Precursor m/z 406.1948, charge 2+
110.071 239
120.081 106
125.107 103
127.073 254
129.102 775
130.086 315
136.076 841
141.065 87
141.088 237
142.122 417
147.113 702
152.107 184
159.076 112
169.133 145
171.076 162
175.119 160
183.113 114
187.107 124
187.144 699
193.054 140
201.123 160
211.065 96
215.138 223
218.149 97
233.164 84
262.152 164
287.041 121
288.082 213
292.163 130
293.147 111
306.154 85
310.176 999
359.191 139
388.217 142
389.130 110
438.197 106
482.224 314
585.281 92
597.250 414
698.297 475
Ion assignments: 147.113 y1; 310.176 y2; 482.224 y4; 597.250 y5; 698.297 y6; 215.138 b2; 129.102 y1-H2O; 130.086 y1-NH3; 292.163 y2-H2O; 293.147 y2-NH3; 187.144 a2; 288.082 internal-DGD; 389.130 internal-TDGD; 136.076 imm(Y)
Peptide matches: {"LTDGDYK": "99%"}
PTMs: none
Elemental formula: C35H54N8O14
Intensity explained: 62%
Bonds covered: 5 of 6
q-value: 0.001
Protein match: Vitamin K-dependent protein S isoform X1 (LOC106612582, A0A1S3SYC9)
Residues: 357-363
Observed mass: 810.375 Da
Order not fixed by the main ion series: G4-D5

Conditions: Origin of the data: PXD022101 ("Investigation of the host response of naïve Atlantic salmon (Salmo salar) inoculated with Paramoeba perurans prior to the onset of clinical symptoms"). The specimen is from Salmo salar. Experimental condition: material: blood serum. enzyme=trypsin. Peptides were fragmented with HCD and the spectra were recorded on Q Exactive.